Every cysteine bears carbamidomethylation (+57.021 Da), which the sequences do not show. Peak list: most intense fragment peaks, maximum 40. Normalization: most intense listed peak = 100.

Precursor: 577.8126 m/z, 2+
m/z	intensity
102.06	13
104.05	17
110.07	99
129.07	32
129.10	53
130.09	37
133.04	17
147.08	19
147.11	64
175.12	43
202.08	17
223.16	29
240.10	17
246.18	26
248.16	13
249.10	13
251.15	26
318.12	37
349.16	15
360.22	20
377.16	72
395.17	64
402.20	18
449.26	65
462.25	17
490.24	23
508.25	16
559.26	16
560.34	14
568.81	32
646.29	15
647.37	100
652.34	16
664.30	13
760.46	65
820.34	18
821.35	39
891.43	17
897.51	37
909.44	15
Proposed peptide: EQHISSLNVK (firm, 99%)
Modified residues: none; Formula: C49H83N15O17; Theoretical neutral mass: 1153.6091 Da; Precursor mass error: +1.3 ppm; Matched intensity: 73%; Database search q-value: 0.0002; Protein: Myosin heavy chain, striated muscle-like isoform X1 (LOC116299520, A0A6P8IE54); Position in protein: 1074-1083; Order taken from the database: E1-Q2, S6-L7
Peak identities: 102.06 [a1], 110.07 [immonium H], 129.10 [y1-H2O], 130.09 [y1-NH3], 147.11 [y1], 223.16 [HI-CO internal], 240.10 [b2-H2O], 246.18 [y2], 251.15 [HI internal], 360.22 [y3], 377.16 [b3-H2O], 395.17 [b3], 402.20 [SSLN internal], 449.26 [y8++], 490.24 [b4-H2O], 508.25 [b4], 560.34 [y5], 568.81 [precursor-H2O++], 647.37 [y6], 664.30 [b6-H2O], 760.46 [y7], 891.43 [b8-H2O], 897.51 [y8], 909.44 [b8]

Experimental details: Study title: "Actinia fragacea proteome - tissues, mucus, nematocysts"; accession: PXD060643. Material from Actinia fragacea was analysed. The sample: extract: SDT buffer protein extract, trypsin digest. Peptides were generated by digestion with trypsin. Instrument: Q Exactive HF (fragmentation by HCD).